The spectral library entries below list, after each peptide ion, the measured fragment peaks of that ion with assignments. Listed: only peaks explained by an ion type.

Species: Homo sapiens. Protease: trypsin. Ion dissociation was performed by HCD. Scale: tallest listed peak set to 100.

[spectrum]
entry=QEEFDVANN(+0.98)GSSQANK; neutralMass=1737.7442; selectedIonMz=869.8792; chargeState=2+
991.442;100 "y10"
860.875;61 "parent-18^2+"
920.409;60 "y9"
806.360;56 "y8"
691.339;50 "y7"
632.224;47 "b5-17"
370.126;37 "b3-17"
1090.509;36 "y11"
1205.542;35 "y12"
120.081;34 "imm(F)"
241.083;34 "b2-17"
261.156;33 "y2"
258.109;32 "b2"
631.233;30 "b5-18"
392.145;26 "int(EFD)"
387.150;23 "b3"
147.113;20 "y1"
369.141;20 "b3-18"
731.289;20 "b6-17"
517.194;19 "b4-17"
129.102;19 "y1-18"
374.135;11 "int(EFD-18)"
332.192;11 "y3"
634.316;10 "y6"
649.247;10 "b5"
1352.594;10 "y13"
974.416;10 "y10-17"
460.253;8 "y4"
516.202;7 "b4-18"
801.330;7 "b7-18"
230.114;7 "a2"
547.285;6 "y5"
748.304;6 "b6"
362.173;6 "int(FDV)"
102.055;6 "imm(E)"
Confidence: very high, 99%

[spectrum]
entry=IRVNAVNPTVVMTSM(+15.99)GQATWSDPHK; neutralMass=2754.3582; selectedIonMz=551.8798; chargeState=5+
554.341;100 "b5"
381.225;63 "y3"
653.411;33 "b6"
526.346;30 "a5"
769.359;26 "y6"
767.454;26 "b7"
870.410;23 "y7"
583.283;22 "y5"
941.448;21 "y8"
235.120;19 "int(PH)"
159.092;18 "imm(W)"
483.304;14 "b4"
147.113;13 "y1"
104.053;12 "imm(M)"
563.768;11 "y10^2+"
181.097;10 "int(PT-18)"
625.414;10 "a6"
186.087;10 "int(NA)"
110.072;9 "imm(H)"
1126.528;9 "y10"
130.086;8 "y1-17"
171.113;8 "int(AV)"
284.172;8 "y2"
277.673;8 "b5^2+"
363.214;8 "y3-18"
397.246;7 "int(PTVV)"
129.102;7 "y1-18"
474.275;7 "b9-18^2+"
523.811;7 "b10-18^2+"
496.253;7 "y4"
199.108;6 "int(PT)"
212.103;6 "int(NP)"
298.176;6 "int(PTV)"
101.071;6 "imm(Q)"
471.227;6 "y8^2+"
384.231;6 "b7^2+"
173.129;5 "int(TV-28)"
280.166;5 "int(PTV-18)"
214.118;5 "int(VN)"
201.124;5 "int(TV)"
637.281;5 "y11^2+"
680.796;5 "y12^2+"
253.166;4 "b2-17"
573.841;4 "b11-17^2+"
731.324;4 "y13^2+"
385.185;4 "y6^2+"
435.709;4 "y7^2+"
143.118;4 "int(AV-28)"
526.745;4 "y9-17^2+"
1064.629;4 "b10"
846.383;4 "y15^2+"
923.431;3 "y8-18"
573.345;3 "b11-18^2+"
837.380;3 "y15-18^2+"
376.673;3 "y6-17^2+"
797.345;3 "y14^2+ M+1"
171.149;3 "int(VV-28)"
375.717;3 "b7-17^2+"
266.162;3 "y2-18"
852.401;3 "y7-18"
257.124;3 "y6^3+"
242.154;3 "b4^2+"
526.255;3 "y9-18^2+"
787.837;3 "y14-18^2+"
796.849;3 "y14^2+"
532.814;3 "b10^2+"
199.144;3 "int(VV)"
Confidence: high, 95%